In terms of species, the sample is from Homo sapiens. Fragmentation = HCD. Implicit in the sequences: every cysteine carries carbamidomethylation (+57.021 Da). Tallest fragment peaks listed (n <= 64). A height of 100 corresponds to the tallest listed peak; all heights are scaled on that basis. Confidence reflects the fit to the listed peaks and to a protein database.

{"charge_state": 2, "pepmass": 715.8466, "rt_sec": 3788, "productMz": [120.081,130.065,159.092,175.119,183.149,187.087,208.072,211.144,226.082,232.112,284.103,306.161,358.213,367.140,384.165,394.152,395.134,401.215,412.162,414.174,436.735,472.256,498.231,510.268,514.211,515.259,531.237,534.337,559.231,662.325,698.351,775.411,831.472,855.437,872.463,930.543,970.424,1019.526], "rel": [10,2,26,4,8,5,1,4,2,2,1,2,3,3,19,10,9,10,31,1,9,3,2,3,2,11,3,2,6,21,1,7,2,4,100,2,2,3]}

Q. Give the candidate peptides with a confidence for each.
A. (-17.03)-QNWFPIFNPER
Probability correct: 99%

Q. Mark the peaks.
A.
- F immonium, 120.081
- W immonium, 159.092
- y1, 175.119
- int. PI-CO, 183.149
- b2-H2O, 208.072
- int. PI, 211.144
- b2, 226.082
- int. FPI, 358.213
- a3, 384.165
- b3-H2O, 394.152
- b3-NH3, 395.134
- y3, 401.215
- b3, 412.162
- y7^2, 436.735
- int. PIFN, 472.256
- y4-NH3, 498.231
- y8^2, 510.268
- y4, 515.259
- a4, 531.237
- b4, 559.231
- y5, 662.325
- int. PIFNPE, 698.351
- y6, 775.411
- y7-NH3, 855.437
- y7, 872.463
- y8, 1019.526

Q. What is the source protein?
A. Mitochondrial genome maintenance exonuclease 1 (MGME1, Q9BQP7), residues 98 to 108.